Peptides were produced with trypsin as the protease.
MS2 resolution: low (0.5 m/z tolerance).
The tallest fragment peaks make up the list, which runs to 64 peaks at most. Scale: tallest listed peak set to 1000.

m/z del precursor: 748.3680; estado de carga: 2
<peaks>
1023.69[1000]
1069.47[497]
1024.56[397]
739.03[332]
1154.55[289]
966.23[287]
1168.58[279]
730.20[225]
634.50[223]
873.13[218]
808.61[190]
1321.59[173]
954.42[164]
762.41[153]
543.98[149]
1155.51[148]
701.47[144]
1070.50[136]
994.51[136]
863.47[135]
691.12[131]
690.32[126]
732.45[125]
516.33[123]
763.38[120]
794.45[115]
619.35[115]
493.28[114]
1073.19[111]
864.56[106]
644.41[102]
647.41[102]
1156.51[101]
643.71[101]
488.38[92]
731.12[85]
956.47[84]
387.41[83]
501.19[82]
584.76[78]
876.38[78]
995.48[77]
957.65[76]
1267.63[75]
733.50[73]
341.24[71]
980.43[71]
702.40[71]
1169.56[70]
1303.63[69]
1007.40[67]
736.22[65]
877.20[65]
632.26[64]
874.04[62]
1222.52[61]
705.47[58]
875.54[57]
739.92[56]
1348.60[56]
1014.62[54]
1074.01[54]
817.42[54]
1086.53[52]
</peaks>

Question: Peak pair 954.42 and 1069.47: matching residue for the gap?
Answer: The distance between the peaks is 115.05, which fits the residue mass of aspartate (D), 115.03.

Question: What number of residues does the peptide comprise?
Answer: Peptide length = 12 residues.

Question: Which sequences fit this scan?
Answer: EVVVDC(+57.02)FMELVR
Posterior probability: 0.99

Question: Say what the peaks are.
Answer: 1069.47 y8+ | 739.03 parent-H2O++ | 1168.58 y9+ | 634.50 y10++ | 1321.59 b11+ | 954.42 y7+ | 1070.50 y8+ M+1 | 516.33 y4+ | 794.45 y6+ | 647.41 y5+ | 387.41 y3+ | 584.76 y9++ | 1267.63 y10+ | 980.43 b8+ | 1169.56 y9+ M+1 | 1303.63 b11-H2O+ | 1222.52 b10+ | 1348.60 y11-H2O+

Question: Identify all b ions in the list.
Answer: b8, b10 and b11.

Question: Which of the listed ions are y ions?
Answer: y3, y4, y5, y6, y7, y8, y9 and y10.